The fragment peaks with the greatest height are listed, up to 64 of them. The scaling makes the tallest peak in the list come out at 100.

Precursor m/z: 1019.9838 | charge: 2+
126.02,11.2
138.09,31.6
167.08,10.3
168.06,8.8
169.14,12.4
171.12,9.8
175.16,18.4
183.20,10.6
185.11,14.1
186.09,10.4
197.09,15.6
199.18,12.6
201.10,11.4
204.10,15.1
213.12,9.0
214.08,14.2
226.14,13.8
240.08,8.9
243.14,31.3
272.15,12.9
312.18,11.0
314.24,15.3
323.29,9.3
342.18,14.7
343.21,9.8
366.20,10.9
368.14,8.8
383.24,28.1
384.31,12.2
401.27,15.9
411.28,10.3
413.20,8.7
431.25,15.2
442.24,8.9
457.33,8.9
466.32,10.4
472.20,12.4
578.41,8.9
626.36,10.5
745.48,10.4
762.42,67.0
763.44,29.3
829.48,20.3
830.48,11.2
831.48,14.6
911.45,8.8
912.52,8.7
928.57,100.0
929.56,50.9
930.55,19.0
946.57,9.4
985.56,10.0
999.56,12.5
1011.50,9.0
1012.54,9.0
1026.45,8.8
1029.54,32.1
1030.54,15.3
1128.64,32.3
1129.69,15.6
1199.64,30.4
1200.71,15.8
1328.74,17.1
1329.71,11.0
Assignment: VNQSALEAVTPS[Phospho]PSFQQR (prob. 95%)
Mods: phosphorylation on S12
Monoisotopic mass: 2037.9521 Da
Explained intensity: 55%
Taxon: Mus musculus
Observed mass: 2037.953 Da
Order not shown by the fragments: V1-N2, S4-T10, P11-S12, P13-S14
Peak identities:
* 175.16 = y1
* 431.25 = y3
* 578.41 = y4
* 762.42 = y6
* 1026.45 = y8
* 214.08 = b2
* 342.18 = b3
* 413.20 = y3-H2O
* 831.48 = y7-H3PO4
* 928.57 = y8-H3PO4
* 1029.54 = y9-H3PO4
* 1128.64 = y10-H3PO4
* 1199.64 = y11-H3PO4
* 1328.74 = y12-H3PO4
* 197.09 = b2-NH3
* 411.28 = b4-H2O
* 314.24 = a3
* 401.27 = a4
* 472.20 = a5
* 985.56 = a10
* 763.44 = y6 M+1
* 929.56 = y8-H3PO4 M+1
* 1030.54 = y9-H3PO4 M+1
* 1129.69 = y10-H3PO4 M+1
* 1200.71 = y11-H3PO4 M+1
* 1329.71 = y12-H3PO4 M+1

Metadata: The sample was sourced from Mus musculus. Tandem mass spectra were obtained on Orbitrap Fusion Lumos. MS2 resolution: low (0.5 m/z tolerance).